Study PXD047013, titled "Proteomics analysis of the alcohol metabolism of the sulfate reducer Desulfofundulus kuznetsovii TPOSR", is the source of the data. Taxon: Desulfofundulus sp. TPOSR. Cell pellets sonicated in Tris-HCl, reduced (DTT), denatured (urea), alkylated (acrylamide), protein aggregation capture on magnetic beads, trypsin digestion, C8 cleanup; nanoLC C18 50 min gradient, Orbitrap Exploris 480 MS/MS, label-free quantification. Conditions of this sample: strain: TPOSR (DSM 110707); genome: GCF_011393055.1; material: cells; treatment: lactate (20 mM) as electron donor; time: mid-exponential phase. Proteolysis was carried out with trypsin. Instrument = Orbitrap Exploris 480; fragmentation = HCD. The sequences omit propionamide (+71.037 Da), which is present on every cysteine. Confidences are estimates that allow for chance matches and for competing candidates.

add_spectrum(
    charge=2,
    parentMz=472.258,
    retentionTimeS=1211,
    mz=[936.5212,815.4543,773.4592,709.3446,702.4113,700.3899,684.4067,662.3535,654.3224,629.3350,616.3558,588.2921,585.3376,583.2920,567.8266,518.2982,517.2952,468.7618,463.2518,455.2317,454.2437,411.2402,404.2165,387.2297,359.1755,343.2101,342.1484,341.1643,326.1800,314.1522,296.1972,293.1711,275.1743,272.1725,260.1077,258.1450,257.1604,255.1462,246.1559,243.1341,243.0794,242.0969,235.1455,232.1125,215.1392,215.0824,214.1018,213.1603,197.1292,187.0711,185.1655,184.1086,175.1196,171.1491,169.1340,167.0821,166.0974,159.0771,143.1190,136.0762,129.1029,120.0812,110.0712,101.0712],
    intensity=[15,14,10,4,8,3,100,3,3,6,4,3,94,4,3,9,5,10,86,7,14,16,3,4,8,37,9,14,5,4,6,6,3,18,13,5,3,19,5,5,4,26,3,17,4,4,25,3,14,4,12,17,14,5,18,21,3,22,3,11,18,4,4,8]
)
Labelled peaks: 175.1196 [y1], 272.1725 [y2], 343.2101 [y3], 585.3376 [y5], 293.1711 [y5++], 684.4067 [y6], 815.4543 [y7], 260.1077 [b2], 359.1755 [b3], 255.1462 [y2-NH3], 326.1800 [y3-NH3], 454.2437 [y4-H2O], 242.0969 [b2-H2O], 243.0794 [b2-NH3], 341.1643 [b3-H2O], 342.1484 [b3-NH3], 455.2317 [b4-NH3], 583.2920 [b5-H2O], 101.0712 [a1], 232.1125 [a2], 463.2518 [p-H2O++], 185.1655 [int VI-CO], 213.1603 [int VI], 215.1392 [int IE-CO], 243.1341 [int IE]
Proposed sequence: QMVIEAPR [confident]
PTMs: none
Molecular formula: C40H70N12O12S
Theoretical neutral mass: 942.4957 Da
Explained intensity: 64%
Source protein: Ferredoxin--NADP+ reductase (SAMN02745219_02205, A0A1M6I5J4)
Observed mass: 942.501 Da